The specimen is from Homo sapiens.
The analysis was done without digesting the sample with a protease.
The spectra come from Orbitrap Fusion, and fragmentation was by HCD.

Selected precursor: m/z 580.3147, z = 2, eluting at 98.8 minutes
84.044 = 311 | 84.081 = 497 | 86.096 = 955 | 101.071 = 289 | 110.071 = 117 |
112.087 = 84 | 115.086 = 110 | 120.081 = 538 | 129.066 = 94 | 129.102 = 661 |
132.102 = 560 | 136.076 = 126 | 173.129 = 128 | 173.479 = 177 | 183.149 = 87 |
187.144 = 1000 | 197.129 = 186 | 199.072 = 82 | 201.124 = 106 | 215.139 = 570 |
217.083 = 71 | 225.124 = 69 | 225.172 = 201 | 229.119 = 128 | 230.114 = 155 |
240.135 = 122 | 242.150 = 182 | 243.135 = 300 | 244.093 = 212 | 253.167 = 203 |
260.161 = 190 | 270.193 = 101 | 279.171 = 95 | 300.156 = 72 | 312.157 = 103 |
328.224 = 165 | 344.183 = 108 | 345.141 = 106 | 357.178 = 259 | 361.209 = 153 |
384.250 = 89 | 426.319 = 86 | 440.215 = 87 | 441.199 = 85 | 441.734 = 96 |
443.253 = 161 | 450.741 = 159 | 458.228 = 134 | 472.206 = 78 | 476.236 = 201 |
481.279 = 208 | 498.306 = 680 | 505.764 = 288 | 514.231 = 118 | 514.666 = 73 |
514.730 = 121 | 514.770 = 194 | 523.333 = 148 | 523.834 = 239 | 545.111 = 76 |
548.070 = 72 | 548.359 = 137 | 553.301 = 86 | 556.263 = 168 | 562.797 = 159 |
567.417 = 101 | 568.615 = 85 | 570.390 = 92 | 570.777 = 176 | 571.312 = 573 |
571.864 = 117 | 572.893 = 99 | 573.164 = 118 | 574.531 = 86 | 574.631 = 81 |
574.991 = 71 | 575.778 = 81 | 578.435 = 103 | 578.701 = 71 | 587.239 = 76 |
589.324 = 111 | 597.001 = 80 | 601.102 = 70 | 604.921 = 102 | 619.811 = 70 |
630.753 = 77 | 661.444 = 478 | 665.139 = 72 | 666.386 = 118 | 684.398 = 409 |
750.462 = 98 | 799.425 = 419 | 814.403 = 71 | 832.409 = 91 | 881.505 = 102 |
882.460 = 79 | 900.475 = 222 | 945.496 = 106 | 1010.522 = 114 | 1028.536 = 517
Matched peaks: 132.102 y1 +L, 260.161 y2 +Q, 361.209 y3 +T, 476.236 y4 +D, 589.324 y5 +L, 832.409 y7 +DQ, 945.496 y8 +L, 215.139 b2 +TL, 328.224 b3 +L, 443.253 b4 +D, 571.312 b5 +Q, 684.398 b6 +L, 799.425 b7 +D, 900.475 b8 +T, 1028.536 b9 +Q, 242.150 y2-H2O, 243.135 y2-NH3, 344.183 y3-NH3, 458.228 y4-H2O, 814.403 y7-H2O, 197.129 b2-H2O, 553.301 b5-H2O, 666.386 b6-H2O, 882.460 b8-H2O, 1010.522 b9-H2O, 187.144 a2, 199.072 internal-DT-H2O, 201.124 internal-LD-CO, 217.083 internal-DT, 229.119 internal-LD, 230.114 internal-TQ, 244.093 internal-DQ, 345.141 internal-DTQ, 357.178 internal-LDQ, 472.206 internal-DQLD, 84.044 imm(Q-NH3), 86.096 imm(L/I), 101.071 imm(Q)
Likeliest peptide: TLLDQLDTQL
Confidence in the match: confident
Calculated mass: 1158.6132 Da
From protein: Beclin-1 (BECN1, Q14457)
Residues: 143-152
Neutral mass: 1158.615 Da